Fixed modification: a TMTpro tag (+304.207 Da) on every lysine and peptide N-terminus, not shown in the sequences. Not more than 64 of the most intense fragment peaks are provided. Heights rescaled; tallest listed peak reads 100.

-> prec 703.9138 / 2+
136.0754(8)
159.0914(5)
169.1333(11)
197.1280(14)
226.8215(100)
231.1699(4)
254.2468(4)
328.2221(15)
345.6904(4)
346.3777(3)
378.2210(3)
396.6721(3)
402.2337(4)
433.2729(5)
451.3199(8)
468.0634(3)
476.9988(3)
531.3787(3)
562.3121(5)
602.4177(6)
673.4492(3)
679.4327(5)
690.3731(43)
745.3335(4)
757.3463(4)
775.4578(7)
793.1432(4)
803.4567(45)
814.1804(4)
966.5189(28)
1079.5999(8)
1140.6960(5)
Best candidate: GAEQIYIPVL
Estimated confidence: secure, 99%
Modifications: only the fixed ones | Chemical formula: C60[13C]7H108N12[15N]2O18 | Monoisotopic mass: 1405.8142 Da | Explained intensity: 52% | Bonds covered: 7 of 9 | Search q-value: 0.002 | Order not shown by the fragments: G1-A2, V9-L10
Fragment assignments: 231.1699 [y2 +VL]; 328.2221 [y3 +P]; 433.2729 [b2 +GA]; 562.3121 [b3 +E]; 690.3731 [b4 +Q]; 803.4567 [b5 +I]; 966.5189 [b6 +Y]; 1079.5999 [b7 +I]; 775.4578 [a5]; 169.1333 [internal PV-CO]; 197.1280 [internal PV]; 136.0754 [Imm-Y]

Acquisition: Proteins were proteolysed with trypsin. Tandem mass spectra were obtained on Orbitrap Fusion Lumos.